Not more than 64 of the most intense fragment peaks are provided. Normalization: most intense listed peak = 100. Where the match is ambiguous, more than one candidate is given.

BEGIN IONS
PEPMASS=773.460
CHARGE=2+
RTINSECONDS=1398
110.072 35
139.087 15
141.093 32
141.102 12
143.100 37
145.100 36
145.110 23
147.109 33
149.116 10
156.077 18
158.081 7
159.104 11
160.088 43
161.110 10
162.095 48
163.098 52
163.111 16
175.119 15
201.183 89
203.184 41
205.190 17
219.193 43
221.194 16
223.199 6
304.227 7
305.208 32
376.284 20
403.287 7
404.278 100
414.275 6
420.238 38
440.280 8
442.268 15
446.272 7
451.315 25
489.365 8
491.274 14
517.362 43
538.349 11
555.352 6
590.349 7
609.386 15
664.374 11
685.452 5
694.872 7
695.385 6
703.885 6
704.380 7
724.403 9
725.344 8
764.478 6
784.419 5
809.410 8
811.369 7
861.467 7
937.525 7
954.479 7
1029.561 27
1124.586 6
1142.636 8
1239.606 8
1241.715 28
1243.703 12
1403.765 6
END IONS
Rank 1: [iTRAQ8plex]-VLPAHDASK[iTRAQ8plex]
Reliability: secure, 99%
Modified residues: an iTRAQ 8-plex tag on the N-terminus and an iTRAQ 8-plex tag on K9
Chemical formula: C55[13C]14H116N18[15N]2O19
Matched intensity: 28%
Bonds covered: 7 of 8
From protein: Filamin-C (FLNC, Q14315)
Residues: 1533-1541
Protein's organism: Homo sapiens
Precursor neutral mass: 1544.905 Da
Residues whose order the peaks leave open: P3-A4
Fragment ions:
110.072 → imm H
305.208 → whole tag
376.284 → a1
404.278 → b1
451.315 → y1
489.365 → a2
517.362 → b2
538.349 → y2
609.386 → y3
685.452 → b4
724.403 → y4
861.467 → y5
937.525 → b6
1029.561 → y7
1142.636 → y8

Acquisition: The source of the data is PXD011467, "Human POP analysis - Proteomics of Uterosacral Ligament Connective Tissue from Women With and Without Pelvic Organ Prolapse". The sample derives from Homo sapiens. Tissue ground in liquid nitrogen, extracted in SDS/DTT/Tris buffer at 95 °C with sonication, tryptic digestion, iTRAQ labelling, LC-MS/MS on a Q Exactive. Protease used: trypsin. Spectrometer: Q Exactive.